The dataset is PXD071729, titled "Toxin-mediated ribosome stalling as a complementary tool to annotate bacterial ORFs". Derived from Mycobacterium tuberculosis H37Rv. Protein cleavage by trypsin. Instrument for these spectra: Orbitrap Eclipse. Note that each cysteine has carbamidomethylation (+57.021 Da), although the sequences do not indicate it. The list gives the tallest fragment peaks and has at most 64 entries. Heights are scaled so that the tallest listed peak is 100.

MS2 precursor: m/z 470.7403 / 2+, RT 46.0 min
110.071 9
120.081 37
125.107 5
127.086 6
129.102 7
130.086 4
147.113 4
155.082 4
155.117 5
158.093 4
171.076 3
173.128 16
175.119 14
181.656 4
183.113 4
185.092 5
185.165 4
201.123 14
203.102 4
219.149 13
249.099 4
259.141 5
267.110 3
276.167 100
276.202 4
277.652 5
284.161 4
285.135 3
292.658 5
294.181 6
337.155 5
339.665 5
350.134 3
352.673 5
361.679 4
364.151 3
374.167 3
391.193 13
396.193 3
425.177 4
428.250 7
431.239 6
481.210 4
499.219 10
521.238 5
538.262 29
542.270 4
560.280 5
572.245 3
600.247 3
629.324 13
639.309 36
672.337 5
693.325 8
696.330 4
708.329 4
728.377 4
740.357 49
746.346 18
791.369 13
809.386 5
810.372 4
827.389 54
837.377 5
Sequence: LSTTFDTR - high
Precursor error: -0.1 ppm
Intensity explained: 63%
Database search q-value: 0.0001
From protein: Probable chromosome-partitioning protein ParB (parB, P9WIJ9)
Residues: 294-301
Species: Mycobacterium tuberculosis
Matched peaks: y2 276.167, y7 827.389, y6 740.357, imm F 120.081, y5 639.309, y4 538.262, a2 173.128, b2 201.123, y1 175.119, y3 391.193, y2-NH3 259.141, y7-H2O 809.386, y4-NH3 521.238, TT-H2O internal 185.092, b2-H2O 183.113, TT internal 203.102, b3-H2O 284.161, y1-NH3 158.093, y6-H2O 2+ 361.679, TFD internal 364.151, y3-NH3 374.167